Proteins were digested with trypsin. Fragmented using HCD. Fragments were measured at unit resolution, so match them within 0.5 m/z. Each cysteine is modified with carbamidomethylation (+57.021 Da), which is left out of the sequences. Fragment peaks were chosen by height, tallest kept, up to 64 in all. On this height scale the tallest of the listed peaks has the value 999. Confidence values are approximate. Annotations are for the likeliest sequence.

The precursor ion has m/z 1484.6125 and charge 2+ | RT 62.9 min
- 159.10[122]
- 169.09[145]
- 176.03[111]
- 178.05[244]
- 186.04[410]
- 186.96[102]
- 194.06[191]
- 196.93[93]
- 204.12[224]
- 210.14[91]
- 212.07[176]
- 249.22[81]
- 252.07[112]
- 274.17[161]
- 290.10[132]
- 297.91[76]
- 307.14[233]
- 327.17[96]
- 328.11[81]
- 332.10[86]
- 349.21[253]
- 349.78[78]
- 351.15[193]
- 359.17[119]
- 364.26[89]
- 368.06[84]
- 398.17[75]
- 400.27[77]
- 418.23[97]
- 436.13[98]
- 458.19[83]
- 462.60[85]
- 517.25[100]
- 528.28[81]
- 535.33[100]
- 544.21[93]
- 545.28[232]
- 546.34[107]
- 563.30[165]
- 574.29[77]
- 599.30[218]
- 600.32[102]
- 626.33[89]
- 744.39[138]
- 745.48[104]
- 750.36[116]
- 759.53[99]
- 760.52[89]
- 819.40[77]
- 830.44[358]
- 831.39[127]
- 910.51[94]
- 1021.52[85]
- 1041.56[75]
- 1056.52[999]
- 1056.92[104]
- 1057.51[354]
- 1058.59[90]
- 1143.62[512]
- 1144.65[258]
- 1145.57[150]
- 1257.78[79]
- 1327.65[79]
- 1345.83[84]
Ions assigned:
y2 +CK	307.14
y3 +E	436.13
y4 +Y	599.30
y5 +C	759.53
y6 +A	830.44
y8 +PE	1056.52
y9 +S	1143.62
y11 +AL	1327.65
b2 +GQ	186.04
b3 +Y	349.21
b9	1041.56
y2-NH3	290.10
y3-H2O	418.23
b2-NH3	169.09
b3-NH3	332.10
y4 M+1	600.32
y6 M+1	831.39
y9 M+1	1144.65
Best hit: GQYLSM[Oxidation]DTEVEEENALSPEACYECK
Match confidence: 99%
Theoretical neutral mass: 2967.2096 Da; Error: +0.3 ppm; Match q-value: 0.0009; Residues whose order the peaks leave open: G1-Q2, L4-E9, V10-N14, A15-L16, P18-E19, C24-K25